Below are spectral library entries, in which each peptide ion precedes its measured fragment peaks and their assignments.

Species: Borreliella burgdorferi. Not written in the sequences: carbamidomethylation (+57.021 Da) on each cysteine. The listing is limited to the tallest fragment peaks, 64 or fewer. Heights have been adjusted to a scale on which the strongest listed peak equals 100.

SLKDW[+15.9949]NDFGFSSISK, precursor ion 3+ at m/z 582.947
120.081	100	F immonium
129.102	61	y1-H2O+
130.087	12	y1-NH3+
136.076	18	?
146.060	7	?
147.113	19	y1+
163.087	5	?
173.129	11	a2+
174.055	7	?
175.119	4	?
177.103	10	FG-CO internal
178.211	5	?
183.113	7	b2-H2O+
185.165	4	?
186.124	6	?
198.088	4	?
201.124	13	b2+
205.097	7	FG internal
215.139	7	?
216.135	6	y2-H2O+
234.145	35	y2+
235.108	8	FS internal
240.135	4	?
243.134	5	?
255.062	9	?
270.146	4	SSI-H2O internal
288.156	4	SSI internal
294.182	5	?
304.130	3	?
326.136	6	?
343.141	6	?
347.230	10	y3+
354.131	8	?
361.151	9	?
379.678	3	?
419.674	6	?
428.186	4	?
428.682	4	?
434.262	16	y4+
436.220	7	?
437.192	12	?
453.246	4	?
454.231	5	?
464.251	4	?
471.257	4	?
474.235	4	?
479.211	4	?
488.217	8	?
496.729	5	?
521.294	33	y5+
540.260	8	?
668.363	16	y6+
699.336	5	?
723.315	5	?
725.384	56	y7+
740.337	4	?
741.327	4	?
810.343	8	?
812.422	4	?
838.342	5	?
855.363	9	?
872.452	9	y8+
873.374	6	?
911.488	5	?
Conf.: very high

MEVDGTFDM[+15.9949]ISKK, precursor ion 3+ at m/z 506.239
104.053	91	M immonium
120.081	43	F immonium
129.103	49	y1-H2O+
130.087	13	y1-NH3+
147.113	25	y1+
169.098	9	?
170.064	15	?
178.208	14	?
180.102	74	?
183.113	24	IS-H2O internal
187.108	11	VD-CO internal
188.074	57	?
201.124	46	IS internal
211.108	16	?
215.103	19	VD internal
216.135	18	SK internal
228.098	11	?
233.096	100	a2+
244.065	8	?
256.094	9	DGT-H2O internal
261.091	74	b2+
261.127	11	M[+15.9949]I internal
270.109	11	?
274.104	10	DGT internal
275.208	15	y2+
326.136	10	?
362.241	39	y3+
398.204	20	?
436.198	11	?
442.733	17	y7++
475.325	18	y4+
484.205	10	?
489.768	16	y9-CH4SO++
493.255	8	y8++
511.290	10	?
512.762	12	y9-H2O++
521.767	37	y9++
538.276	10	?
547.282	19	y10-CH4SO++
558.362	18	y5-CH4SO+
570.276	15	y10-H2O++
579.281	46	y10++
596.816	11	y11-CH4SO++
599.262	23	?
622.361	25	y5+
628.812	63	y11++
652.332	12	?
673.390	29	y6-CH4SO+
675.326	8	?
684.331	13	y12-H2O++
693.337	10	y12++
737.388	50	y6+
746.331	70	?
820.458	42	y7-CH4SO+
859.415	36	?
884.457	59	y7+
921.507	11	y8-CH4SO+
978.527	30	y9-CH4SO+
985.505	15	y8+
1042.526	40	y9+
1075.544	11	?
1093.555	43	y10-CH4SO+
1139.539	9	y10-H2O+
1157.552	55	y10+
Conf.: very high

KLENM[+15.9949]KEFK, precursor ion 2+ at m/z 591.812
86.096	87	L/I immonium
102.055	10	E immonium
110.096	6	?
120.081	39	F immonium
127.123	7	?
129.102	100	y1-H2O+
130.086	18	y1-NH3+
136.076	19	?
147.113	38	y1+
155.118	23	?
172.071	8	?
173.128	8	?
175.119	15	?
198.087	9	?
199.108	12	?
201.123	8	?
215.139	14	?
227.103	17	?
240.134	18	?
243.134	15	?
245.077	6	?
258.145	7	?
271.129	25	?
280.157	16	?
294.181	16	y2+
325.223	6	?
342.130	7	?
360.140	28	?
369.156	11	?
381.213	11	?
384.214	6	?
452.716	36	?
468.246	10	b4-NH3+
501.591	6	?
501.925	6	?
510.230	13	?
539.283	23	?
559.307	9	?
566.772	34	?
570.289	6	?
582.807	8	parent-H2O++
583.300	57	parent-NH3++
622.308	7	?
627.316	9	?
630.819	50	?
636.336	15	?
644.341	18	?
654.311	6	?
686.335	19	?
695.341	63	?
715.374	8	?
735.403	7	?
751.883	48	?
784.394	8	?
854.409	9	?
858.400	24	?
871.431	11	b7-H2O+
887.400	7	?
889.443	12	b7+
971.484	15	?
1002.431	6	?
1008.519	6	?
1028.507	29	?
1054.521	16	y8+
Conf.: high